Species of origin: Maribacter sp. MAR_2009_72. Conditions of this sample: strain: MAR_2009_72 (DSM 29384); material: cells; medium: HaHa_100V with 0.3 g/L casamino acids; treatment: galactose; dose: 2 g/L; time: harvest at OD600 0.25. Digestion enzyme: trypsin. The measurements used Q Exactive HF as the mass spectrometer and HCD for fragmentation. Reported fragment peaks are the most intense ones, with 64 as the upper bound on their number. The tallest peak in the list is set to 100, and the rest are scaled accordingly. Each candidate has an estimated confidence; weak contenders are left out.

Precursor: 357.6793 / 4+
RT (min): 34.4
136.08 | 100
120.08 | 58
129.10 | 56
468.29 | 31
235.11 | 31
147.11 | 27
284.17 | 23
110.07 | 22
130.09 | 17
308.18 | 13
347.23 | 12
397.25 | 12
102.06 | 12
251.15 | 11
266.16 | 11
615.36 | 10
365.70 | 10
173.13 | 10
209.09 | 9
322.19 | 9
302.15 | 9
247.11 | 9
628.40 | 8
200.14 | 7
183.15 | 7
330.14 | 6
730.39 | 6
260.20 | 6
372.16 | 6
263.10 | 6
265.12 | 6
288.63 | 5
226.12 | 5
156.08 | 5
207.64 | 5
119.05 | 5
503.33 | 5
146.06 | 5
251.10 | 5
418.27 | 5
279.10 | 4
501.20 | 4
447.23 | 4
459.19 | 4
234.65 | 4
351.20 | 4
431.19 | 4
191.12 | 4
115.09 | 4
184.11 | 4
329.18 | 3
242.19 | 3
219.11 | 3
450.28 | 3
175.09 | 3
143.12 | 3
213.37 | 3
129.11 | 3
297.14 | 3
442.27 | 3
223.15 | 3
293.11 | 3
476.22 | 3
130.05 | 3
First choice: NKYEYDFALHK
Match confidence: 99%
Modified residues: none | Monoisotopic mass: 1426.6881 Da | Backbone bonds with an ion: 7 of 10 | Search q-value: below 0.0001 | Observed mass: 1426.688 Da | Order not shown by the fragments: N1-E4
Peak assignments:
  147.11 y1
  284.17 y2
  397.25 y3
  468.29 y4
  234.65 y4++
  615.36 y5
  308.18 y5++
  730.39 y6
  365.70 y6++
  447.23 y7++
  129.10 y1-H2O
  130.09 y1-NH3
  266.16 y2-H2O
  450.28 y4-H2O
  226.12 b2-NH3
  191.12 int(FA-CO)
  219.11 int(FA)
  223.15 int(LH-CO)
  235.11 int(DF-CO)
  251.10 int(YD-CO)
  251.15 int(LH)
  263.10 int(DF)
  265.12 int(YE-CO)
  279.10 int(YD)
  293.11 int(YE)
  322.19 int(ALH)
  102.06 immonium E
  110.07 immonium H
  120.08 immonium F
  136.08 immonium Y
Probable co-eluting peptide: AKELNLKPLASIK, 4+, precursor 356.98. Ions: b2 200.14, y2 260.20, b3 329.18, y3 347.23, y4 418.27, b4 442.27, y6 628.40